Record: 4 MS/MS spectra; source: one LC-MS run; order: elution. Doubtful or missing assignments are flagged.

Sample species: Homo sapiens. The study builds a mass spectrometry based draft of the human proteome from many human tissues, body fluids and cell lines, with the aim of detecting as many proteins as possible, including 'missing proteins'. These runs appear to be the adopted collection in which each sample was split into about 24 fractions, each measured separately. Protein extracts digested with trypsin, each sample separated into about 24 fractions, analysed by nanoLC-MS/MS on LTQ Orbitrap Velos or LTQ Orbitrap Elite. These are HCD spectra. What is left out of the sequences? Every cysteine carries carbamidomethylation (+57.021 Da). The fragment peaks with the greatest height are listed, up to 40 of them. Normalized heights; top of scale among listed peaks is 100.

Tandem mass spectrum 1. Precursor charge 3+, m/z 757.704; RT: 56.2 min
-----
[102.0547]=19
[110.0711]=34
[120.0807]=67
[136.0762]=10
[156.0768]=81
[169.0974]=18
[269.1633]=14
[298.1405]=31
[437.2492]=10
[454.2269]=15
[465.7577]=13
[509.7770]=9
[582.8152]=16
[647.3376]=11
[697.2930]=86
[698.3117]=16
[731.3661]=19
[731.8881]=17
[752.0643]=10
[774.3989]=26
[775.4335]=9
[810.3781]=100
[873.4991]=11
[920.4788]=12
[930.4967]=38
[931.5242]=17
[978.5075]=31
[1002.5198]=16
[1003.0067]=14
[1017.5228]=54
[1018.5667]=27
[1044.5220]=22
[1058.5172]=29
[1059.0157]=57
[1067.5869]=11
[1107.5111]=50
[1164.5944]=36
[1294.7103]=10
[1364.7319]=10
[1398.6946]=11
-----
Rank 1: YRDFDIPAEFSGVWRYLH
Confidence: firm
From protein: Chloride intracellular channel protein 2 (CLIC2, O15247) | Neutral mass: 2270.090 Da
Fragment matches:
ion	m/z
imm E	102.0547
imm H	110.0711
imm F	120.0807
imm Y	136.0762
y1+	156.0768
int(PA)	169.0974
y2+	269.1633
int(PAE)	298.1405
b5+	697.2930
y12++	731.3661
y5+	774.3989
b6+	810.3781
y7+	930.4967
y8+	1017.5228
b17++	1058.5172
b17++ isotope	1059.0157
b9+	1107.5111
y9+	1164.5944

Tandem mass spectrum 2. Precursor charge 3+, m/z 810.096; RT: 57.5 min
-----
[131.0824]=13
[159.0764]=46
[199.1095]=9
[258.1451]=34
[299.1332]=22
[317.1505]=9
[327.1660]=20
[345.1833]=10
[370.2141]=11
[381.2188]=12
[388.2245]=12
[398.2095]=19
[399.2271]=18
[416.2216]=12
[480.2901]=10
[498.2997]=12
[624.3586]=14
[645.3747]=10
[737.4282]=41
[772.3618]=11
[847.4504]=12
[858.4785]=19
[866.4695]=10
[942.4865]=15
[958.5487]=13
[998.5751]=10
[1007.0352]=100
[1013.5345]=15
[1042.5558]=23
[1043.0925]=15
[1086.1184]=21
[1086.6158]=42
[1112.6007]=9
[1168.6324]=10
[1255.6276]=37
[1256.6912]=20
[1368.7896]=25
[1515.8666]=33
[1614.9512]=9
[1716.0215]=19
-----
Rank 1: TGVSAPTVTVFISSSLNTFRSEK
Confidence: tentative
Neutral mass: 2427.266 Da
Fragment matches:
ion	m/z
a2+	131.0824
b2+	159.0764
b3+	258.1451
b4-H2O+	327.1660
int(PTVT)	399.2271
y18++	1007.0352
y19++	1042.5558
y11+	1255.6276

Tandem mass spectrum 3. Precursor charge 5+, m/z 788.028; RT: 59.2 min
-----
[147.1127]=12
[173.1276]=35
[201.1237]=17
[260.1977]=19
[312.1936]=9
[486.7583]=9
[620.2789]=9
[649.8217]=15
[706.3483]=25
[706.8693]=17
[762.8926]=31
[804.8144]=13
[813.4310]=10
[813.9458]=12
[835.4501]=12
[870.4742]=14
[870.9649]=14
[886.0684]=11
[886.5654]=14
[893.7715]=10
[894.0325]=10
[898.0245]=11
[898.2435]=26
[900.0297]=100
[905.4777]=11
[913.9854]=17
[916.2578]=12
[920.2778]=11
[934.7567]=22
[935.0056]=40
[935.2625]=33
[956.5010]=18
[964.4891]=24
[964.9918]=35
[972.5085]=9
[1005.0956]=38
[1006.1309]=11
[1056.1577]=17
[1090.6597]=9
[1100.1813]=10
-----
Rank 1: SLM(ox)GILLRIASGTRLSIPITSNTLIYYHPHPEDIK
Confidence: good
From protein: Caspase recruitment domain-containing protein 8 (CARD8, Q9Y2G2) | Neutral mass: 3935.104 Da
Fragment matches:
ion	m/z
y1+	147.1127
a2+	173.1276
b2+	201.1237
y2+	260.1977
int(PIT)	312.1936
y10++	649.8217
y11++	706.3483
y12++	762.8926
y13++	813.4310
b17++	900.0297
y16++	964.4891
y16++ isotope	964.9918
y8+	972.5085
b19++	1005.0956

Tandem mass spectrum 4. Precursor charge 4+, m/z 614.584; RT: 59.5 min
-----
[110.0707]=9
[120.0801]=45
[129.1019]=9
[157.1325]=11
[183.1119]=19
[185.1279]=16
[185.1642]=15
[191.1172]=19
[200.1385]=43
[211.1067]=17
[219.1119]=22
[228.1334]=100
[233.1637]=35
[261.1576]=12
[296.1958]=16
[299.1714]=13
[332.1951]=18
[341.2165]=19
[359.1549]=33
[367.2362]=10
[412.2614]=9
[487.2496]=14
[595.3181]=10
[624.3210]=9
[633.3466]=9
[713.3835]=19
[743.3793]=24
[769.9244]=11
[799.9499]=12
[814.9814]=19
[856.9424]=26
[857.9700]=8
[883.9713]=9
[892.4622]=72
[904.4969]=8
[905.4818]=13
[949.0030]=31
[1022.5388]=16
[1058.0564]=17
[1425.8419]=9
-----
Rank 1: LNLAFIANLFNRYPALHKPEN
Confidence: firm
From protein: Plastin-2 (LCP1, P13796) | Neutral mass: 2454.307 Da
Fragment matches:
ion	m/z
imm H	110.0707
imm F	120.0801
int(LA-CO)	157.1325
int(LA)	185.1279
int(AF-CO)	191.1172
a2+	200.1385
b2-NH3+	211.1067
int(AF)	219.1119
b2+	228.1334
int(FI-CO)	233.1637
int(FI)	261.1576
int(NLA)	299.1714
int(LAF)	332.1951
b3+	341.2165
y3+	359.1549
y4+	487.2496
y12++	743.3793
y14++	856.9424
y15++	892.4622
y8+	905.4818
y16++	949.0030
y17++	1022.5388
y18++	1058.0564